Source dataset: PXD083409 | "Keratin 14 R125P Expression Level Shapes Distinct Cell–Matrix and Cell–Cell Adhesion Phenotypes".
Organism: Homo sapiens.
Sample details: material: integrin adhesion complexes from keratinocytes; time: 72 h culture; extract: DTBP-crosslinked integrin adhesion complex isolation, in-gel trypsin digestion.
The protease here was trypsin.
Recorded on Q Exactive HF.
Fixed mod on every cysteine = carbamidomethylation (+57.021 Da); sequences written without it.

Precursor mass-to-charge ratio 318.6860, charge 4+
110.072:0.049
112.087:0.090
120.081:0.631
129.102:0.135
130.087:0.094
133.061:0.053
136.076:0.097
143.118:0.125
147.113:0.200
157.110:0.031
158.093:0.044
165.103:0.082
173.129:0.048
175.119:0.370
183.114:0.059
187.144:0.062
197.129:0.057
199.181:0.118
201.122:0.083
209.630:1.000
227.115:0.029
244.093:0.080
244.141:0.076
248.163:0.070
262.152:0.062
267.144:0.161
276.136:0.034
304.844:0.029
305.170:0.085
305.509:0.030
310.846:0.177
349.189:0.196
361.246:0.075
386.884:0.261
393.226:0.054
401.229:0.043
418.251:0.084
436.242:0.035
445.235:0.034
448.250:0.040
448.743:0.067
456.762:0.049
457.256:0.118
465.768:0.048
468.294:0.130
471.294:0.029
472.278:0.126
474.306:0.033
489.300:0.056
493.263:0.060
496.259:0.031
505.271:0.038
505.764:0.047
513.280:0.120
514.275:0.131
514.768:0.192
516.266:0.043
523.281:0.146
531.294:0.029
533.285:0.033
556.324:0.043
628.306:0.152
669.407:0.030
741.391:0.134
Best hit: LLDQLRDSRR
ID confidence: 98%
Monoisotopic mass: 1270.7106 Da
Mass error: +3.4 ppm
Explained intensity: 52%
Source protein: Laminin subunit beta-3 (LAMB3, Q13751)
Protein positions: 738-747
Annotated peaks:
110.072:0.049 = ?
112.087:0.090 = imm(R-NH3)
120.081:0.631 = ?
129.102:0.135 = ?
130.087:0.094 = ?
133.061:0.053 = ?
136.076:0.097 = ?
143.118:0.125 = ?
147.113:0.200 = ?
157.110:0.031 = y1-H2O
158.093:0.044 = y1-NH3
165.103:0.082 = ?
173.129:0.048 = ?
175.119:0.370 = y1
183.114:0.059 = ?
187.144:0.062 = ?
197.129:0.057 = ?
199.181:0.118 = a2
201.122:0.083 = ?
209.630:1.000 = y3^2
227.115:0.029 = ?
244.093:0.080 = internal-DQ
244.141:0.076 = internal-SR
248.163:0.070 = ?
262.152:0.062 = ?
267.144:0.161 = y4^2
276.136:0.034 = ?
304.844:0.029 = ?
305.170:0.085 = ?
305.509:0.030 = ?
310.846:0.177 = y7^3
349.189:0.196 = y8^3
361.246:0.075 = ?
386.884:0.261 = y9^3
393.226:0.054 = y6-NH3^2
401.229:0.043 = y3-NH3
418.251:0.084 = y3
436.242:0.035 = ?
445.235:0.034 = ?
448.250:0.040 = ?
448.743:0.067 = ?
456.762:0.049 = y7-H2O^2
457.256:0.118 = y7-NH3^2
465.768:0.048 = y7^2
468.294:0.130 = ?
471.294:0.029 = ?
472.278:0.126 = ?
474.306:0.033 = ?
489.300:0.056 = ?
493.263:0.060 = ?
496.259:0.031 = ?
505.271:0.038 = ?
505.764:0.047 = ?
513.280:0.120 = internal-DQLR
514.275:0.131 = y8-H2O^2
514.768:0.192 = y8-NH3^2
516.266:0.043 = ?
523.281:0.146 = y8^2
531.294:0.029 = ?
533.285:0.033 = y4
556.324:0.043 = ?
628.306:0.152 = ?
669.407:0.030 = ?
741.391:0.134 = ?